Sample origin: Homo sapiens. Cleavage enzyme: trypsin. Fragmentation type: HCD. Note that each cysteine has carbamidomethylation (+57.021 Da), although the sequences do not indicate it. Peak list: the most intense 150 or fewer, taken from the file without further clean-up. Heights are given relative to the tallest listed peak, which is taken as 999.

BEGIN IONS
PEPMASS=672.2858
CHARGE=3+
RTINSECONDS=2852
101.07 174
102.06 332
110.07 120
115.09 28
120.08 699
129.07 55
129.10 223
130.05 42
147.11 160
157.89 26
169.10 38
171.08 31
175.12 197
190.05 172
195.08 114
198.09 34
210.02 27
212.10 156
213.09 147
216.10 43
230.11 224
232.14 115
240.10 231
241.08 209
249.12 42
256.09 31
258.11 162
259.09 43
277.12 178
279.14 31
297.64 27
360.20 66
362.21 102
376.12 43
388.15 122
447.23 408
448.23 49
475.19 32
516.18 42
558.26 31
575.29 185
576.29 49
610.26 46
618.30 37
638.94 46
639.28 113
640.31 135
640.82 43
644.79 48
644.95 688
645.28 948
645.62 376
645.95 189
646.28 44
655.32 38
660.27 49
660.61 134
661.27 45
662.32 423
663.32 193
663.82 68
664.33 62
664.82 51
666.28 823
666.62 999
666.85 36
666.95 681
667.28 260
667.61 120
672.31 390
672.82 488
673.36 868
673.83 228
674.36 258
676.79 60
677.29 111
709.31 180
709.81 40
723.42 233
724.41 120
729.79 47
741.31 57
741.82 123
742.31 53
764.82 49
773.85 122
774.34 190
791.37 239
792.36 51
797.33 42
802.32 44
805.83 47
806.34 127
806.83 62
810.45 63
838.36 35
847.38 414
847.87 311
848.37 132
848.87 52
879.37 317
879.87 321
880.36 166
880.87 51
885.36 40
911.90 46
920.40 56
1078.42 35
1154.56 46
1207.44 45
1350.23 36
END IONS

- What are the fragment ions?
  y1 175.12 | y2 232.14 | y3 360.20 | y4 447.23 | y5 575.29 | y6 662.32 | y7 791.37 | y8 920.40 | y11^2+ 676.79 | y12^2+ 741.31 | y13^2+ 805.83 | y14^2+ 879.37 | b2 258.11 | y5-17 558.26 | y5-18^2+ 279.14 | y6-17 645.28 | y7-17 774.34 | y11-64^2+ 644.79 | y12-64^2+ 709.31 | y13-17^2+ 797.33 | y14-64^2+ 847.38 | b2-18 240.10 | b2-17 241.08 | b3-17 388.15 | b6-17 802.32 | b7-17^2+ 475.19 | b8-17 1078.42 | b9-17 1207.44 | a1 101.07 | a2 230.11 | parent-18^3+ 666.28 | internal SQ-18 198.09 | internal SQ 216.10 | internal EF-28 249.12 | internal EE 259.09 | internal EF 277.12 | imm. E 102.06 | imm. F 120.08 | y4 isotope 448.23 | y5 isotope 576.29 | y6-17 isotope 646.28 | y6 isotope 663.32 | parent-18^3+ isotope 666.62 | parent-18^3+ 2nd isotope 666.95 | parent-18^3+ 3rd isotope 667.28 | y12-64^2+ isotope 709.81 | y14-64^2+ isotope 847.87 | y14-64^2+ 2nd isotope 848.37 | y14-64^2+ 3rd isotope 848.87 | y14^2+ isotope 879.87

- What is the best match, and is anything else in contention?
  QEFEERM(ox)EEESQSQGR
P(correct): 99%

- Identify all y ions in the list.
  y1, y2, y3, y4, y5, y6, y7, y8, y11, y12, y13 and y14.

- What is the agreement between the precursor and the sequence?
  m/z (calc) = 672.2851; error = +1.1 ppm.

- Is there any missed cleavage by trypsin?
  Cleavage was missed after R6, for a total of 1.